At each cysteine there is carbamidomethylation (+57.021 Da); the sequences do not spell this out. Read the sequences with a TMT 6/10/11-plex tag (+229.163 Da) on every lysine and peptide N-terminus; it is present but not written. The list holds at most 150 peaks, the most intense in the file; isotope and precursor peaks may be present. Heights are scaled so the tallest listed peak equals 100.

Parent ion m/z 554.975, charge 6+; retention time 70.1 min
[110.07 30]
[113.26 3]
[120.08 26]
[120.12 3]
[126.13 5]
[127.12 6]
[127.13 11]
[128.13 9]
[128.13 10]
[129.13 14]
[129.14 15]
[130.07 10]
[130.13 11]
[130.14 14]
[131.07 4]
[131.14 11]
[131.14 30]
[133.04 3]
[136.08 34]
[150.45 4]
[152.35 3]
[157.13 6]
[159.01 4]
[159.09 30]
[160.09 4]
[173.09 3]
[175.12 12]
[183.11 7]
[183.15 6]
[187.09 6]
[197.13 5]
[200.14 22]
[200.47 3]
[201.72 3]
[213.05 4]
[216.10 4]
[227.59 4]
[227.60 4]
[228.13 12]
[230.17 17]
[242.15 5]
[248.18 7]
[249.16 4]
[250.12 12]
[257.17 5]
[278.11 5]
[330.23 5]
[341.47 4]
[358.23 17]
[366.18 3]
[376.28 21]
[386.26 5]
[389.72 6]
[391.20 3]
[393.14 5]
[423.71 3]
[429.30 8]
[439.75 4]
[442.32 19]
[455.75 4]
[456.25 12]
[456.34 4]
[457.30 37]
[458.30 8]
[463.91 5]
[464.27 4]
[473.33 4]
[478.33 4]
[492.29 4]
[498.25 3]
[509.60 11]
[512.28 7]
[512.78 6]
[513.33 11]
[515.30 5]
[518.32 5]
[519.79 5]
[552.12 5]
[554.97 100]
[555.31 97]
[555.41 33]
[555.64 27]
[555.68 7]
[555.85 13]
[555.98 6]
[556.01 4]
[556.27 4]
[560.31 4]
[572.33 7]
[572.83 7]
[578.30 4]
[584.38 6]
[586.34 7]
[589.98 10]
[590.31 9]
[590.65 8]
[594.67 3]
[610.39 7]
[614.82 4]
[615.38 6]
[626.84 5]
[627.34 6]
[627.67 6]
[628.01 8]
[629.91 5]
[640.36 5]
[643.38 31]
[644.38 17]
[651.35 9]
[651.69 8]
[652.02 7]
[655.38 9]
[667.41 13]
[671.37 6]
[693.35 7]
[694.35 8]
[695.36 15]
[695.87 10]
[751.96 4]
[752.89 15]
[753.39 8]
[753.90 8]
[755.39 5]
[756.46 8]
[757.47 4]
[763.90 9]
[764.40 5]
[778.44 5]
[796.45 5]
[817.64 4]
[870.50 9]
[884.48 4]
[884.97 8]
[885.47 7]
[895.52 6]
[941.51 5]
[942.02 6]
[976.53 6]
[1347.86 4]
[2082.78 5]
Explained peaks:
110.07	immonium H
126.13	reporter ion
127.12	reporter ion
127.13	reporter ion
128.13	reporter ion
128.13	reporter ion
129.13	reporter ion
129.14	reporter ion
130.13	reporter ion
130.14	reporter ion
131.14	reporter ion
131.14	reporter ion
136.08	immonium Y
159.09	immonium W
160.09	immonium W isotope
200.14	int. LN-CO
228.13	int. LN
230.17	cleaved tag
242.15	int. ALG
250.12	int. NY-CO
257.17	y2(2+)
278.11	int. NY
330.23	a2
358.23	b2
366.18	int. HVE
376.28	y1
389.72	y5-H2O(2+)
391.20	int. INY
429.30	a3
439.75	y6-NH3(2+)
457.30	b3
458.30	b3 isotope
463.91	y10(3+)
509.60	y11(3+)
513.33	y2
554.97	p(6+)
589.98	y14(3+)
590.31	y14(3+) isotope
590.65	y14(3+) 2nd isotope
610.39	y3
615.38	a4
626.84	y9(2+)
627.34	y9(2+) isotope
643.38	b4
644.38	b4 isotope
651.35	y16(3+)
651.69	y16(3+) isotope
652.02	y16(3+) 2nd isotope
667.41	y4
695.36	y10(2+)
695.87	y10(2+) isotope
756.46	b5
757.47	b5 isotope
763.90	y11(2+)
764.40	y11(2+) isotope
778.44	y5-H2O
796.45	y5
870.50	b6
884.48	y14(2+)
895.52	y6
976.53	y16(2+)
Best match: GAVWLNINYLALGALHHYGHVEGPHK
P(correct): 99%
Mods: only the fixed ones; Chemical formula: C150[13C]8H236N40[15N]2O37; Backbone bonds with an ion: 16 of 25; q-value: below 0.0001; From protein: Mannosyl-oligosaccharide glucosidase (Mogs, Q80UM7); Position in protein: 749-774; Neutral mass: 3323.806 Da; Residues the ladder does not order: G1-A2, I7-L10, A11-L12, G13-L15, Y18-H20

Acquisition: This one is from Mus musculus. Sample details: strain: C57BL/6N; sex: male and female mixed in TMT set. Digestion of the proteins employed trypsin. Peptides were fragmented with HCD and the spectra were recorded on Orbitrap Exploris 240.